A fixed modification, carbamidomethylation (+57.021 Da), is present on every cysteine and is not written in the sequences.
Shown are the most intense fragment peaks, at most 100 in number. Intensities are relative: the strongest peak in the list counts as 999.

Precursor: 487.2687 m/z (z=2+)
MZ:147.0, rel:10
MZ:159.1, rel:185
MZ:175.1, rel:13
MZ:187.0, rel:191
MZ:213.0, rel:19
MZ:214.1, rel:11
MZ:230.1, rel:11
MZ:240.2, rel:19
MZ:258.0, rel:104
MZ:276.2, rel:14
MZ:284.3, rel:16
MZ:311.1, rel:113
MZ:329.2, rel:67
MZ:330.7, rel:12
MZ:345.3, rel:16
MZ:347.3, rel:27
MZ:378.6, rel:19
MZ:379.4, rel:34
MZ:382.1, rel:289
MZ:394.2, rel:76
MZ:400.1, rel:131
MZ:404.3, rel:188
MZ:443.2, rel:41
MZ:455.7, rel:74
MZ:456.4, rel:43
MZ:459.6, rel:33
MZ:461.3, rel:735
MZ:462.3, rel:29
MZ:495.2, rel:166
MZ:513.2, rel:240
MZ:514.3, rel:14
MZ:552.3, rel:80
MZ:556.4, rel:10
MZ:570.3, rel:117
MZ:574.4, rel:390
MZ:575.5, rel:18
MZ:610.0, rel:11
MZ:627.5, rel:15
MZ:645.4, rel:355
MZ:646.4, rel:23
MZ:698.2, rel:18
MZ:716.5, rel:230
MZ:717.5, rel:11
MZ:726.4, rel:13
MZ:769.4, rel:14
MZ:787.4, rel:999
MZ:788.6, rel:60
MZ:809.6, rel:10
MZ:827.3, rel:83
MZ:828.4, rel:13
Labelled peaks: [(159.1, "a_2"), (187.0, "b_2"), (258.0, "b_3"), (311.1, "b_4-18"), (347.3, "y_3"), (382.1, "b_5-18"), (394.2, "y_9^2"), (400.1, "b_5"), (404.3, "y_4"), (443.2, "y_5-18"), (461.3, "y_5"), (462.3, "y_5 M+1"), (495.2, "b_6-18"), (513.2, "b_6"), (514.3, "b_6 M+1"), (552.3, "b_7-18"), (570.3, "b_7"), (574.4, "y_6"), (575.5, "y_6 M+1"), (645.4, "y_7"), (646.4, "y_7 M+1"), (716.5, "y_8"), (717.5, "y_8 M+1"), (787.4, "y_9"), (788.6, "y_9 M+1"), (827.3, "b_10"), (828.4, "b_10 M+1")]
What it could be: {"SVAAALGGAEK": 0.99}
PTMs: none; Theoretical neutral mass: 972.5240 Da; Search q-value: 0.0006; From protein: Putative ribosomal RNA large subunit methyltransferase YwbD (ywbD, P39587); Protein positions: 235-245; Organism: Bacillus subtilis; Measured neutral mass: 972.523 Da; Peptide ends: one end was not made by the enzyme; Order not fixed by the main ion series: S1-V2, A9-E10

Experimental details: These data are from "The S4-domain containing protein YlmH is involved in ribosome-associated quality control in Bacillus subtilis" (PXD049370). The sample was sourced from Bacillus subtilis subsp. subtilis str. 168. Conditions of this sample: strain: 168; material: cells; medium: LB; extract: anti-FLAG affinity pull-down, in-gel tryptic digest. Digestion protease: trypsin. Mass spectrometer: Q Exactive Plus. Expect fragment mass errors of up to 0.5 m/z.